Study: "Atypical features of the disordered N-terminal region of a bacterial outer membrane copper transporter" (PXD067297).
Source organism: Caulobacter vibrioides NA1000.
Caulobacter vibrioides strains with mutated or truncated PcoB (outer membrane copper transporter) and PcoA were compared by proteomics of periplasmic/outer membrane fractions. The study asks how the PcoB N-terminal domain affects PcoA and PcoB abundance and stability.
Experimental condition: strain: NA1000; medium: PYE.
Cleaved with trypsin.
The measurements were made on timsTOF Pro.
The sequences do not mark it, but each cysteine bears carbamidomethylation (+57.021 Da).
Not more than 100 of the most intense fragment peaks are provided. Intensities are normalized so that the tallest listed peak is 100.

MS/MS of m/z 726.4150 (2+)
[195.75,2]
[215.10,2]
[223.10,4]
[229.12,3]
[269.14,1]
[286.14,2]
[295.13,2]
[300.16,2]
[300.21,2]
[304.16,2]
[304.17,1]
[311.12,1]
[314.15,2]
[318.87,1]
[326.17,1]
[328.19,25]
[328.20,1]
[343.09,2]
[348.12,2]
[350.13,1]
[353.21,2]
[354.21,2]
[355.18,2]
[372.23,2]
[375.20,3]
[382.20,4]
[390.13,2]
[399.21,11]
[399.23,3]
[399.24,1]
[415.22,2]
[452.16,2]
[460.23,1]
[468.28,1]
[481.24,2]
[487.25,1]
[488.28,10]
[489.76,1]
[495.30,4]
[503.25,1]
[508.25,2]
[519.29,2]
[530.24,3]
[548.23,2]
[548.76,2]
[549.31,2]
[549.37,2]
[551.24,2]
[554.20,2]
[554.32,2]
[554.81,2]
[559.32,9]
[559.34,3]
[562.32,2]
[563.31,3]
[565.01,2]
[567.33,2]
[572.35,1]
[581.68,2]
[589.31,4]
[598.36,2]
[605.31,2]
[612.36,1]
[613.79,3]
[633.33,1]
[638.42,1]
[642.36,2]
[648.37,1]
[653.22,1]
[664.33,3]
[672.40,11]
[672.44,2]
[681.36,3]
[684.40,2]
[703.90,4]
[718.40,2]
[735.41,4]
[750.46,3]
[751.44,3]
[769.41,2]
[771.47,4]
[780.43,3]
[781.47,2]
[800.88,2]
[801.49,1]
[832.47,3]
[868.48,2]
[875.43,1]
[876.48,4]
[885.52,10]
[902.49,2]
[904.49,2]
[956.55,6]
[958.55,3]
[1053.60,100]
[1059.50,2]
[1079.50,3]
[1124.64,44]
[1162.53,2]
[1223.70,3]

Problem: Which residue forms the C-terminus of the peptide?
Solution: The residue is arginine (R).

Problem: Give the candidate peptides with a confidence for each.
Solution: LDVAPANVLALAER
Confidence in the match: 99%

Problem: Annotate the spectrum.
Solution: [(304.17, "y2+"), (375.20, "y3+"), (488.28, "y4+"), (559.32, "y5+"), (672.40, "y6+"), (771.47, "y7+"), (885.52, "y8+"), (956.55, "y9+"), (1053.60, "y10+"), (1124.64, "y11+"), (1223.70, "y12+"), (612.36, "y12++"), (229.12, "b2+"), (328.19, "b3+"), (399.23, "b4+"), (681.36, "b7+"), (780.43, "b8+"), (868.48, "y8-NH3+"), (554.32, "y11-NH3++"), (549.31, "b6-H2O+"), (664.33, "b7-NH3+"), (876.48, "b9-NH3+"), (286.14, "int DVA"), (495.30, "int PANVL")]

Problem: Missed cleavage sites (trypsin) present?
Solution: Missed cleavages: none.

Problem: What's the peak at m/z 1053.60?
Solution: The m/z 1053.60 peak is y10+, meaning the last 10 residues (PANVLALAER), charge 1+.